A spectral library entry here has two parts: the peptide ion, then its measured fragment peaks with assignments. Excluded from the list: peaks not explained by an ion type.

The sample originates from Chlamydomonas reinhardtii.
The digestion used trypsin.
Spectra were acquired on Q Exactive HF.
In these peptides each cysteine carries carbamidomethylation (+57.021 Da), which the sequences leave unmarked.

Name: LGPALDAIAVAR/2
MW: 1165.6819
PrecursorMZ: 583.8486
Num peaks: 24
155.0811 15 int. GP
169.0970 46 int. PA
226.1186 46 int. GPA
229.1169 40 int. LD
242.1495 14 int. AVA
246.1554 13 y_2
256.1651 82 int. AIA
268.1654 26 b_3
282.1810 24 int. PAL
284.1964 12 int. IAV
300.1558 100 int. ALD
311.2075 54 a_4
339.2027 33 b_4
371.1906 267 int. ALDA
397.2081 34 int. PALD
416.2626 92 y_4
498.7934 83 y_10++
529.3449 93 y_5
600.3820 386 y_6
715.4106 932 y_7
828.4932 999 y_8
899.5286 592 y_9
996.5806 86 y_10
1053.6025 97 y_11
Est. probability: 0.99

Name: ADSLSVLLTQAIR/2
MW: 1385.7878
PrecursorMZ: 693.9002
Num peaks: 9
175.1187 52 y_1
187.0721 24 b_2
215.1403 27 int. LT
256.0933 55 b_3-H2O
274.1031 51 b_3
588.3540 161 y_5
701.4333 239 y_6
814.5162 800 y_7
1000.6153 999 y_9
Est. probability: 0.99